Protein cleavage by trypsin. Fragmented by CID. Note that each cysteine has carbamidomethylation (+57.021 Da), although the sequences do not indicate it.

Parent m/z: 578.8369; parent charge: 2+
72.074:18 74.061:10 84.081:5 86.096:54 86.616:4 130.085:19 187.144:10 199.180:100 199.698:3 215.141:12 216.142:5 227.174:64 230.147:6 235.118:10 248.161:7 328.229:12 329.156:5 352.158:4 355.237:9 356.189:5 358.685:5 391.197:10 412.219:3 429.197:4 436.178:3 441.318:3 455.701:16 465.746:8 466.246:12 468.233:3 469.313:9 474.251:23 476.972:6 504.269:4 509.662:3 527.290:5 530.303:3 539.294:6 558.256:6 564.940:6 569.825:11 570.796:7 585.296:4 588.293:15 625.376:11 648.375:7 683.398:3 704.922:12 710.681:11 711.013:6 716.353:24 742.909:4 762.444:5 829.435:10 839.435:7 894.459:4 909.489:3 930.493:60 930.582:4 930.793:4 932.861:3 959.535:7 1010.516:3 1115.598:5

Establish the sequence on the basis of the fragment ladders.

In neutral form, the 2+ precursor at m/z 578.8369 has a mass of 1155.659 Da.

y series from the C-terminal end, starting value H2O + H+ (19.018):
y2 248.161: +229.143 = possibly K + T (order not shown)
y4 474.251: +226.090 = possibly E + P (order not shown)
y5 588.293: +114.042 = N
y6 716.353: +128.060 = Q
y7 829.435: +113.082 = L/I
y8 930.493: +101.058 = T
Last y -> MH+ (whole peptide): 226.17 = perhaps L/I + L/I

b ions: N-terminus first, starting mass one proton (1.007):
b2 227.174: +226.167 = perhaps L/I + L/I
b3 328.229: +101.055 = T
b(n) 683.398: +355.169 = a gap, not read here
b(n) 909.489: +226.091 = possibly E + P (order not shown)
Gap between the last b ion and the whole peptide (MH+, less water): 229.17 = a gap, not read here

Sequence with mass gaps: <226.167>TLQN<226.091><229.143>. L stands for leucine or isoleucine, which have the same mass.

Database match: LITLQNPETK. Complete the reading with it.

226.167: LI, 226.168 by calculation
226.091: PE, 226.095 by calculation
229.143: TK, 229.143 by calculation
Calculated mass 1155.650 Da; observed 1155.659 Da.

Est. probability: 90%
Assigned peaks:
| m/z | ion |
|---|---|
| 248.161 | y2 |
| 474.251 | y4 |
| 588.293 | y5 |
| 716.353 | y6 |
| 358.685 | y6 2+ |
| 829.435 | y7 |
| 930.493 | y8 |
| 465.746 | y8 2+ |
| 227.174 | b2 |
| 328.229 | b3 |
| 683.398 | b6 |
| 909.489 | b8 |
| 130.085 | y1-NH3 |
| 230.147 | y2-H2O |
| 762.444 | b7-H2O |
| 199.180 | a2 |
| 569.825 | precursor-H2O 2+ |
| 356.189 | internal LQN |
| 74.061 | Imm-T |
| 84.081 | Imm-K-NH3 |
| 86.096 | Imm-L/I |